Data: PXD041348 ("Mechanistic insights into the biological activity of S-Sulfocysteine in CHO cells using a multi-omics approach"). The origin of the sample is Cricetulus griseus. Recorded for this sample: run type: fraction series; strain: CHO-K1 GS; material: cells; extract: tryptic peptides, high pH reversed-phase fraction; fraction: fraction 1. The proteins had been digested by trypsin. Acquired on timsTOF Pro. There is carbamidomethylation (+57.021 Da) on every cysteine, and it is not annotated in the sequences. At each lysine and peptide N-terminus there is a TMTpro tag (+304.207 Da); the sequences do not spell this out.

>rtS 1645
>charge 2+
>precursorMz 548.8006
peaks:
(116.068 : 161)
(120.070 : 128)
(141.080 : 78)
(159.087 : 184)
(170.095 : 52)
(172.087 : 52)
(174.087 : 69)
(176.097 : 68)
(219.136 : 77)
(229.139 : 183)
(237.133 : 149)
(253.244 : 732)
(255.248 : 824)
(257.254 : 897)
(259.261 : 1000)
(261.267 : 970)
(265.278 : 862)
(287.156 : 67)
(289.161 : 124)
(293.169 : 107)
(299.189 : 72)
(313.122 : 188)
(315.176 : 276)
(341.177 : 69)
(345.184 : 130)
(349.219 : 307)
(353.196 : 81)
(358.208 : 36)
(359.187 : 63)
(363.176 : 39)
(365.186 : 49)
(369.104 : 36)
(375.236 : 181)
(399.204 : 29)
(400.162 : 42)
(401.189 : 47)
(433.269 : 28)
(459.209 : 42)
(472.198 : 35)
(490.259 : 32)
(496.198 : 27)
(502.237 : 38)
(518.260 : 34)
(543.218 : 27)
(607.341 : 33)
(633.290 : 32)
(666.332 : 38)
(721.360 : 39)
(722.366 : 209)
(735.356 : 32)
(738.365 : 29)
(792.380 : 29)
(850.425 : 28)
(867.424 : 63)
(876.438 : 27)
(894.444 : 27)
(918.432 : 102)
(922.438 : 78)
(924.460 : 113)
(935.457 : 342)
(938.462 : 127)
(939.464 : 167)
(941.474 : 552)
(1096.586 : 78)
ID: GASSDVTR 90%
PTMs: only the fixed ones; Formula: C38[13C]7H78N12[15N]2O17; Precursor mass error: +2.0 ppm; Matched intensity: 6%; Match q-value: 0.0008
Labelled peaks: y3-NH3 358.208 | y7-H2O++ 359.187 | y3 375.236 | b2 433.269 | y4 490.259 | b4 607.341 | b5 722.366 | y7 735.356 | prec 1096.586